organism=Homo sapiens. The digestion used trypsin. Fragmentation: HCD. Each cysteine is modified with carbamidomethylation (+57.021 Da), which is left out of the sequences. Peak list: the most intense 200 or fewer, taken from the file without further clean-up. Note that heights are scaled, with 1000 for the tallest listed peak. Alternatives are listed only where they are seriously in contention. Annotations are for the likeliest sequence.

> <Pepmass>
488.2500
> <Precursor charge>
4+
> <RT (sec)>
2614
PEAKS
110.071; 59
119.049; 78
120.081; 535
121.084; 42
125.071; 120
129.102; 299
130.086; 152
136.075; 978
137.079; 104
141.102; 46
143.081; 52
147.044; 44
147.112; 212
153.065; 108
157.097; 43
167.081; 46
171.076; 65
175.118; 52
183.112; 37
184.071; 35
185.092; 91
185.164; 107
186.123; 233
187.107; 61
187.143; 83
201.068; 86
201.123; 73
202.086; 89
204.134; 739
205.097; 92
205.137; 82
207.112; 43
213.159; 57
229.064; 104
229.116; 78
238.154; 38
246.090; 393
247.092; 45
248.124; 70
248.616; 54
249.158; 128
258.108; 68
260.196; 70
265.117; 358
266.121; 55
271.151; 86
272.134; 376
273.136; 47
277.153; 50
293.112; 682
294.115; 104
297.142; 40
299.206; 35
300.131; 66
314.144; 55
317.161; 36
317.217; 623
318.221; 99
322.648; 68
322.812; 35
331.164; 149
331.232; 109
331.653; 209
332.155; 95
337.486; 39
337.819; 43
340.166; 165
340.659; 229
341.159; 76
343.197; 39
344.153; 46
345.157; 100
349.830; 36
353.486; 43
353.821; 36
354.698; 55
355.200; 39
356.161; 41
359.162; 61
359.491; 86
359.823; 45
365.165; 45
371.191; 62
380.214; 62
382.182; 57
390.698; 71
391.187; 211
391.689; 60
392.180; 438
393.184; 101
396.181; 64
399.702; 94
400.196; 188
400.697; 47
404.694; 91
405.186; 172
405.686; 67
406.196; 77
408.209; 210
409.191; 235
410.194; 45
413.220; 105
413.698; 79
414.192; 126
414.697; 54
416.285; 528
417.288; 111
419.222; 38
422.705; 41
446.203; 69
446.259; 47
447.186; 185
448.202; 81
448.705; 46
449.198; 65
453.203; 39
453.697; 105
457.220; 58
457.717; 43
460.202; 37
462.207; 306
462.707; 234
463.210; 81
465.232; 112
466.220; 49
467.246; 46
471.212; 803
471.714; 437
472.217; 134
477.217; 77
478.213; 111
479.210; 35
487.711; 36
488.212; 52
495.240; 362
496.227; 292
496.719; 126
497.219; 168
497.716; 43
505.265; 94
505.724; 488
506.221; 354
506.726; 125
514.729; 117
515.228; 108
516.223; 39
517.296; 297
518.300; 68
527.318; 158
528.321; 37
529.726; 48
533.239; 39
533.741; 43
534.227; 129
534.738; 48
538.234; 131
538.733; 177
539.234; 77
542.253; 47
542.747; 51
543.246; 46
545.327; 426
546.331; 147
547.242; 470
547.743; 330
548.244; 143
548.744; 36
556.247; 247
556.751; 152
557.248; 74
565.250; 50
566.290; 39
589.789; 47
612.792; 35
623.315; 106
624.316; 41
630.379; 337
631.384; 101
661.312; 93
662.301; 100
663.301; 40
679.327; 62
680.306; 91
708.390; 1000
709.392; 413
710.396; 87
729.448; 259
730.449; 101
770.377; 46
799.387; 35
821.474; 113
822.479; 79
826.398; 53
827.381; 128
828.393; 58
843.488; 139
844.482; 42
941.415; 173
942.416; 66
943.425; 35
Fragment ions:
| m/z | ion |
|---|---|
| 147.112 | y1 +K |
| 204.134 | y2 +G |
| 317.217 | y3 +I |
| 416.285 | y4 +V |
| 545.327 | y5 +E |
| 708.390 | y6 +Y |
| 354.698 | y6^2 |
| 821.474 | y7 +I |
| 272.134 | b2 +RN[+0.9840] |
| 409.191 | b3 +H |
| 205.097 | b3^2 |
| 496.227 | b4 +S |
| 248.616 | b4^2 |
| 297.142 | b5^2 +P |
| 680.306 | b6 +S |
| 340.659 | b6^2 |
| 827.381 | b7 +F |
| 414.192 | b7^2 |
| 941.415 | b8 +N |
| 471.212 | b8^2 |
| 514.729 | b9^2 +S |
| 565.250 | b10^2 +T |
| 129.102 | y1-H2O |
| 130.086 | y1-NH3 |
| 186.123 | y2-H2O |
| 187.107 | y2-NH3 |
| 299.206 | y3-H2O |
| 527.318 | y5-H2O |
| 478.213 | b4-H2O |
| 662.301 | b6-H2O |
| 331.653 | b6-H2O^2 |
| 405.186 | b7-H2O^2 |
| 462.207 | b8-H2O^2 |
| 505.724 | b9-H2O^2 |
| 556.247 | b10-H2O^2 |
| 612.792 | b11-H2O^2 |
| 799.387 | a7 |
| 157.097 | int SP-CO |
| 167.081 | int SP-H2O |
| 185.092 | int SP |
| 185.164 | int VI-CO |
| 201.123 | int EV-CO |
| 213.159 | int VI |
| 229.116 | int EV |
| 249.158 | int IY-CO |
| 265.117 | int YE-CO |
| 277.153 | int IY |
| 293.112 | int YE |
| 392.180 | int YEV |
| 406.196 | int IYE |
| 446.203 | int PSFN |
| 465.232 | int STIY |
| 505.265 | int IYEV |
| 110.071 | Imm-H |
| 120.081 | Imm-F |
| 136.075 | Imm-Y |
| 121.084 | Imm-F 13C |
| 137.079 | Imm-Y 13C |
| 205.137 | y2 13C |
| 266.121 | int YE-CO 13C |
| 273.136 | b2 13C |
| 294.115 | int YE 13C |
| 318.221 | y3 13C |
| 332.155 | b6-H2O^2 13C |
| 341.159 | b6^2 13C |
| 355.200 | y6^2 13C |
| 393.184 | int YEV 13C |
| 405.686 | b7-H2O^2 13C |
| 410.194 | b3 13C |
| 414.697 | b7^2 13C |
| 417.288 | y4 13C |
| 462.707 | b8-H2O^2 13C |
| 463.210 | b8-H2O^2 13C2 |
| 471.714 | b8^2 13C |
| 472.217 | b8^2 13C2 |
| 506.221 | b9-H2O^2 13C |
| 506.726 | b9-H2O^2 13C2 |
| 515.228 | b9^2 13C |
| 528.321 | y5-H2O 13C |
| 546.331 | y5 13C |
| 556.751 | b10-H2O^2 13C |
| 557.248 | b10-H2O^2 13C2 |
| 663.301 | b6-H2O 13C |
| 709.392 | y6 13C |
| 710.396 | y6 13C2 |
| 822.479 | y7 13C |
| 942.416 | b8 13C |
| 943.425 | b8 13C2 |
Leading candidate: RN[+0.9840]HSPSFNSTIYEVIGK
Assignment confidence: more likely than not, 80%
Not ruled out: RNHSPSFN[+0.9840]STIYEVIGK (less likely, 10%)
Same sequence; the site is what is uncertain.
Source protein: Natural killer cell receptor 2B4 (CD244, Q9BZW8)
Position in protein: 331-347
Protein's organism: Homo sapiens